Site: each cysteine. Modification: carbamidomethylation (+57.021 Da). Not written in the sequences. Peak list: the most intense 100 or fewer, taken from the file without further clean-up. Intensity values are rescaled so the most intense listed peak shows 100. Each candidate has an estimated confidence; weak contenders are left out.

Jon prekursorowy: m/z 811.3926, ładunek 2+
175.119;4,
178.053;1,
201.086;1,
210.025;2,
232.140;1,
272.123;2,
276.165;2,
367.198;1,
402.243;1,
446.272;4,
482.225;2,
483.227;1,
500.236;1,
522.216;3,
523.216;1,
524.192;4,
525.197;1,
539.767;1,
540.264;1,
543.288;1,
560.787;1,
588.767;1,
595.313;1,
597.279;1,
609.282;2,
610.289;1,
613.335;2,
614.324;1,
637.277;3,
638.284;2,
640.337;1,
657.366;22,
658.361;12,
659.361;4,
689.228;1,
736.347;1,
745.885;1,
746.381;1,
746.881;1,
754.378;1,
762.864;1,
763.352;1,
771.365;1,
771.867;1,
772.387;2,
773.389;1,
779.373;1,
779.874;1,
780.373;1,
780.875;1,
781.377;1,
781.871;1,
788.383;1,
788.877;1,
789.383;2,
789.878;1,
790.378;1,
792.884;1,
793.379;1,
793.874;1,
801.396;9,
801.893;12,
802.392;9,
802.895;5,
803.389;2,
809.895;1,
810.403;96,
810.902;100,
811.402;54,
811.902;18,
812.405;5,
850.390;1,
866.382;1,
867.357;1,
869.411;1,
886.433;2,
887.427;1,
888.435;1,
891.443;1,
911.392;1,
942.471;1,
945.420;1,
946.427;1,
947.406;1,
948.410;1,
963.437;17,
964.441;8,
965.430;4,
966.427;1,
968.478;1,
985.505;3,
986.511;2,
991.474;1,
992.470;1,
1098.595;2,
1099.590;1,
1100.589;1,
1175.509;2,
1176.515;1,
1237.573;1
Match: EAALDIVNDPNGITR with an aluminium ion in place of three protons (+23.958 Da); the site is not settled 0.90
From protein: C-phycocyanin beta subunit (cpcB, Q54714); Protein positions: 136-150; Species: Synechocystis sp.
Peaks accounted for: 175.12 y1, 201.09 b2, 272.12 b3, 276.17 y2, 367.20 b4-18, 446.27 y4, 524.19 b5, 525.20 b5 isotope, 543.29 y5-17, 609.28 a6, 610.29 a6 isotope, 637.28 b6, 638.28 b6 isotope, 640.34 y6-17, 657.37 y6, 736.35 b7, 754.38 y7-18, 772.39 y7, 773.39 y7 isotope, 850.39 b8, 869.41 y8-17, 886.43 y8, 947.41 b9-18, 948.41 b9-18 isotope, 968.48 y9-17, 985.51 y9, 986.51 y9 isotope, 1098.60 y10, 1099.59 y10 isotope, 1100.59 y10 2nd isotope, 1237.57 y11

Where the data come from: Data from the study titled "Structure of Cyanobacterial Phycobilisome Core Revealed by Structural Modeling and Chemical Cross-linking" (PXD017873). In terms of species, the sample is from Synechocystis sp. PCC 6803 substr. GT-S. Sample details: treatment: BS3 chemical cross-linking. The digesting enzyme was trypsin. The instrument in this experiment was Q Exactive HF.